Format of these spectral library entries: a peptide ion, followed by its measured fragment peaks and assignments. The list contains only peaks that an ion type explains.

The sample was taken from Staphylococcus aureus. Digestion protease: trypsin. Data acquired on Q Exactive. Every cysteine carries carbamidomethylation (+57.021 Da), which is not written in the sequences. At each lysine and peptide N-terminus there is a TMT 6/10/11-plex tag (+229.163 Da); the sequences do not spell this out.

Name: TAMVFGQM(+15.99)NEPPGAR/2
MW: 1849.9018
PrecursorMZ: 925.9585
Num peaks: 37
112.087 2 imm R-NH3
175.119 15 y1
230.170 42 whole tag
303.224 9 a1
323.171 3 int. PPGA
331.218 17 b1
374.260 6 a2
383.204 6 y4-NH3
384.244 2 b2-H2O
400.230 5 y4
402.255 22 b2
480.257 21 y5-NH3
497.283 100 y5
505.300 4 a3
533.295 26 b3
604.369 5 a4
626.326 3 y6
632.364 25 b4
723.341 2 y7-NH3
740.369 5 y7
751.437 3 a5
779.433 12 b5
823.406 3 y8-CH4SO
836.454 5 b6
951.465 2 y9-CH4SO
964.512 8 b7
1008.486 10 y10-CH4SO
1047.551 5 b8-CH4SO
1155.554 15 y11-CH4SO
1161.592 8 b9-CH4SO
1219.557 2 y11
1225.592 2 b9
1254.623 8 y12-CH4SO
1290.635 22 b10-CH4SO
1354.632 5 b10
1385.663 12 y13-CH4SO
1456.701 14 y14-CH4SO
Match confidence: 95%